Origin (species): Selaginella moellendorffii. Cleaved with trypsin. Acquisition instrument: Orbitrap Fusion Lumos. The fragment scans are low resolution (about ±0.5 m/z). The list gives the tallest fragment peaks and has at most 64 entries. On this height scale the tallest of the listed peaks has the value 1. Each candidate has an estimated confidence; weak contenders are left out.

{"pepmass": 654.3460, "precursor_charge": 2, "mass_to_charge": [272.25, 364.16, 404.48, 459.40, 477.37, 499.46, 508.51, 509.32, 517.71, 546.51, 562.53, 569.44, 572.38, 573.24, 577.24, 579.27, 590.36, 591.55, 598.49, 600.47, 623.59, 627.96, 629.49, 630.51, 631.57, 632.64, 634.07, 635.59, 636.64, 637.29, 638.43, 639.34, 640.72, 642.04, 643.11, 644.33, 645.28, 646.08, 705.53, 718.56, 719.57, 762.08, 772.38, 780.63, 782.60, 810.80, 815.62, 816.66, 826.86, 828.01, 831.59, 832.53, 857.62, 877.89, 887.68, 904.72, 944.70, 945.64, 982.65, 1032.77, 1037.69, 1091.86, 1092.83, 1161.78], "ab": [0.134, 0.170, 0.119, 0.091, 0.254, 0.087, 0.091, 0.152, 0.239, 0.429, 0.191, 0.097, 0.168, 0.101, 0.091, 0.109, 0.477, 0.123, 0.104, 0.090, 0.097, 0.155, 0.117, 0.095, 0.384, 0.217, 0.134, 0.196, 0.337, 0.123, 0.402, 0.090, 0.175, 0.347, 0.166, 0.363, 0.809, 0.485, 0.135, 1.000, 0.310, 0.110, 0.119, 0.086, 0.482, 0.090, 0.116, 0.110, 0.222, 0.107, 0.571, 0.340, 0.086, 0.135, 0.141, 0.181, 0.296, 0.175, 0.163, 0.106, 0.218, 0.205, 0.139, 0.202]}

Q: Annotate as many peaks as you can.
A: y3 404.48 | y4 517.71 | y5 631.57 | y6 718.56 | y7 831.59 | y8 944.70 | y9 1091.86 | y9^2 546.51 | b3 364.16 | b4 477.37 | b5 590.36 | b8 904.72 | b9 1032.77 | b10 1161.78 | y4-18 499.46 | b4-18 459.40 | b8-17 887.68 | precursor-18^2 645.28 | b5+i 591.55 | y6+i 719.57 | y7+i 832.53 | y8+i 945.64 | y9+i 1092.83

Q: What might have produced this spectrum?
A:
- SEFLLSNIQEK 0.99

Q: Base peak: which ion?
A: The peak at m/z 718.56 is the ion y6, which here means the last 6 residues (SNIQEK), charge 1+.

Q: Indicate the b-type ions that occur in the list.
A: b3, b4, b5, b8, b9 and b10.

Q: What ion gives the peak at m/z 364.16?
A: m/z 364.16, ion b3, the first 3 residues (SEF), charge 1+.

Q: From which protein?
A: Uncharacterized protein FUS5-1 (FUS5-1, D8SF35), residues 181 to 191 (not unique: other genes encoding it, 1).